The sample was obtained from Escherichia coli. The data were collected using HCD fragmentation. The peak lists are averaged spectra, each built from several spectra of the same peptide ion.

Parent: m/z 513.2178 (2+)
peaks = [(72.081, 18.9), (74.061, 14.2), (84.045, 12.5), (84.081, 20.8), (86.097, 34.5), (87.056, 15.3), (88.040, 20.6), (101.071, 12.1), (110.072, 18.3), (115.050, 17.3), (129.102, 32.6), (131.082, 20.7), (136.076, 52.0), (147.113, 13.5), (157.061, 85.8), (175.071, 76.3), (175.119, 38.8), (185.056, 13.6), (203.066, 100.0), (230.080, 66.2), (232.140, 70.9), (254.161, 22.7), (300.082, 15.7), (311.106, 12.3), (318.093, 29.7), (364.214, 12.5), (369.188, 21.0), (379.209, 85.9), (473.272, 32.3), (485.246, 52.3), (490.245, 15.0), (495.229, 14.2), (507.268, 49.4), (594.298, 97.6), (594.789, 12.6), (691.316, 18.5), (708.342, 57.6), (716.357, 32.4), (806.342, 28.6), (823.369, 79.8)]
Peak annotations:
175.119: y1 +R
232.140: y2 +G
379.209: y3 +F
507.268: y4 +Q
594.298: y5 +S
708.342: y6 +N
823.369: y7 +D
203.066: b2 +SD
318.093: b3 +D
490.245: y4-NH3
691.316: y6-NH3
806.342: y7-NH3
185.056: b2-H2O
300.082: b3-H2O
175.071: a2
230.080: int DN
84.045: imm Q-NH3
87.056: imm N
88.040: imm D
101.071: imm Q
Match: SDDNSQFGR [near certain, 99%]
Chemical formula: C40H60N14O18 | Explained intensity: 63% | Backbone bonds with an ion: 7 of 8 | Protein match: Vitamin B12 transporter BtuB (btuB, P06129) | Location: 379-387 | Species: Escherichia coli